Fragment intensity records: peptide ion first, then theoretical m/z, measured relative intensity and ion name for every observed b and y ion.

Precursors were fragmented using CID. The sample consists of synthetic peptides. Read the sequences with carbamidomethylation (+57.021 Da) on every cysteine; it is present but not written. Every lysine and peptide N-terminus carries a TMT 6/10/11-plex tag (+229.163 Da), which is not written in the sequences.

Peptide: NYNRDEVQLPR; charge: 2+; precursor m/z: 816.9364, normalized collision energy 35
272.172 <8> "y2"
344.213 <6> "b1"
385.256 <5> "y3"
446.727 <5> "b5^2"
507.276 <4> "b2"
511.249 <4> "b6^2"
513.314 <4> "y4"
560.783 <2> "b7^2"
563.802 <1> "y9^2"
612.383 <65> "y5"
621.319 <7> "b3"
624.812 <39> "b8^2"
645.333 <7> "y10^2"
681.354 <29> "b9^2"
729.881 <20> "b10^2"
741.425 <100> "y6"
777.421 <27> "b4"
856.452 <25> "y7"
892.447 <90> "b5"
1012.553 <2> "y8"
1021.490 <39> "b6"
1120.558 <7> "b7"
1126.596 <2> "y9"
1248.617 <16> "b8"
1289.660 <2> "y10"
1361.701 <27> "b9"
1458.754 <13> "b10"

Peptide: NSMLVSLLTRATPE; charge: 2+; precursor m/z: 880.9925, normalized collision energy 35
344.213 <19> "b1"
346.161 <8> "y3"
431.245 <31> "b2"
543.811 <8> "y10^2"
562.286 <50> "b3"
573.299 <15> "y5"
665.874 <12> "y12^2"
672.897 <73> "b10^2"
674.347 <62> "y6"
675.370 <100> "b4"
708.416 <27> "b11^2"
709.390 <54> "y13^2"
774.438 <62> "b5"
787.431 <27> "y7"
861.470 <42> "b6"
900.515 <12> "y8"
974.554 <15> "b7"
987.547 <58> "y9"
1086.615 <35> "y10"
1087.638 <73> "b8"
1188.686 <4> "b9"
1199.699 <19> "y11"
1330.740 <12> "y12"
1417.772 <8> "y13"
1516.872 <8> "b12"

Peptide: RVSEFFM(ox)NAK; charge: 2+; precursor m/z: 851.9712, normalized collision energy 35
376.276 <49> "y1"
386.271 <32> "b1"
447.313 <27> "y2"
485.340 <11> "b2"
561.356 <27> "y3"
572.372 <11> "b3"
628.818 <5> "b8^2"
664.337 <8> "b9^2"
701.414 <100> "b4"
708.391 <14> "y4"
855.460 <3> "y5"
995.551 <27> "b6"
1002.528 <57> "y6"
1131.571 <5> "y7"
1142.587 <11> "b7"
1218.603 <11> "y8"
1256.630 <11> "b8"
1317.671 <24> "y9"
1327.667 <27> "b9"

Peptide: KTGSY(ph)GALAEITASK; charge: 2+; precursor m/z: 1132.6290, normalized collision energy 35
376.276 <52> "y1"
463.308 <25> "y2"
531.324 <1> "y8^2"
534.345 <29> "y3"
587.428 <51> "b1"
602.312 <10> "b7^2"
635.393 <49> "y4"
658.854 <11> "b8^2"
688.476 <35> "b2"
694.373 <6> "b9^2"
745.497 <18> "b3"
748.477 <52> "y5"
758.894 <11> "b10^2"
760.384 <11> "y12^2"
788.895 <14> "y13^2"
815.436 <28> "b11^2"
832.529 <15> "b4"
865.960 <11> "b12^2"
877.519 <28> "y6"
901.479 <6> "b13^2"
944.995 <15> "b14^2"
948.556 <42> "y7"
1061.640 <100> "y8"
1075.559 <70> "b5"
1189.699 <22> "y10"
1203.618 <15> "b7"
1316.702 <31> "b8"
1387.739 <37> "b9"
1432.729 <5> "y11"
1516.781 <28> "b10"
1519.761 <13> "y12"
1576.782 <21> "y13"
1629.865 <27> "b11"
1677.830 <39> "y14"
1730.913 <5> "b12"
1801.950 <8> "b13"
1888.982 <6> "b14"

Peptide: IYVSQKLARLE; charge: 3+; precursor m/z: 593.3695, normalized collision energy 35
261.145 <2> "y2"
343.254 <11> "b1"
417.246 <2> "y3"
479.816 <4> "y6^2"
488.283 <4> "y4"
506.318 <100> "b2"
587.361 <15> "y8^2"
601.367 <4> "y5"
605.386 <9> "b3"
636.896 <12> "y9^2"
645.913 <21> "b7^2"
681.431 <30> "b8^2"
692.418 <2> "b4"
718.427 <63> "y10^2"
759.482 <2> "b9^2"
820.477 <2> "b5"
958.625 <1> "y6"
1173.715 <2> "y8"

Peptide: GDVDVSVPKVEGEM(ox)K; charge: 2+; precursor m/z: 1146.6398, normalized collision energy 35
376.276 <4> "y1"
402.219 <21> "b2"
501.287 <6> "b3"
523.311 <5> "y2"
616.314 <95> "b4"
678.400 <2> "b9^2"
696.402 <13> "y8^2"
709.375 <13> "y4"
715.382 <27> "b5"
727.935 <2> "b10^2"
745.936 <4> "y9^2"
789.452 <5> "y10^2"
792.456 <11> "b11^2"
802.414 <47> "b6"
820.967 <3> "b12^2"
838.418 <36> "y5"
885.488 <12> "b13^2"
896.500 <4> "y12^2"
901.483 <66> "b7"
937.486 <10> "y6"
946.034 <26> "y13^2"
959.006 <2> "b14^2"
998.536 <2> "b8"
1003.548 <2> "y14^2"
1294.744 <2> "y7"
1355.793 <10> "b9"
1391.797 <100> "y8"
1454.862 <13> "b10"
1490.865 <8> "y9"
1577.897 <16> "y10"
1583.905 <23> "b11"
1640.926 <2> "b12"
1676.966 <28> "y11"
1769.969 <10> "b13"
1791.993 <3> "y12"
1891.061 <6> "y13"
1917.004 <2> "b14"

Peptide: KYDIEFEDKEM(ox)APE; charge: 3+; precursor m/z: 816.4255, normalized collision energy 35
245.113 <10> "y2"
316.150 <1> "y3"
375.749 <3> "b2^2"
433.263 <36> "b3^2"
463.186 <4> "y4"
489.805 <4> "b4^2"
554.326 <15> "b5^2"
587.428 <1> "b1"
627.860 <5> "b6^2"
692.382 <14> "b7^2"
735.337 <100> "y10^2"
750.491 <32> "b2"
791.879 <1> "y11^2"
865.518 <4> "b3"
928.524 <10> "b9^2"
949.486 <8> "y6"
978.602 <3> "b4"
993.045 <12> "b10^2"
1064.513 <4> "y7"
1066.563 <19> "b11^2"
1102.082 <58> "b12^2"
1107.645 <3> "b5"
1193.556 <1> "y8"
1340.624 <3> "y9"
1498.783 <3> "b8"
1582.751 <4> "y11"

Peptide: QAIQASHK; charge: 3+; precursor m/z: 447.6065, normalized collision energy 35
188.642 <4> "y1^2"
257.171 <45> "y2^2"
300.687 <23> "y3^2"
336.206 <46> "y4^2"
358.229 <13> "b1"
376.276 <100> "y1"
400.235 <17> "y5^2"
429.266 <96> "b2"
456.777 <1> "y6^2"
483.272 <20> "b7^2"
492.295 <23> "y7^2"
513.335 <45> "y2"
542.350 <43> "b3"
600.367 <21> "y3"
670.409 <21> "b4"
671.404 <22> "y4"
741.446 <23> "b5"
799.462 <2> "y5"
828.478 <21> "b6"

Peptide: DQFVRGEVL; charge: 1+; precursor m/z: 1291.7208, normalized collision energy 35
473.256 <2> "b2"
573.336 <1> "y5"
620.324 <5> "b3"
672.404 <1> "y6"
719.393 <6> "b4"
819.472 <2> "y7"
875.494 <10> "b5"
932.515 <2> "b6"
947.531 <100> "y8"
1061.558 <20> "b7"
1160.626 <10> "b8"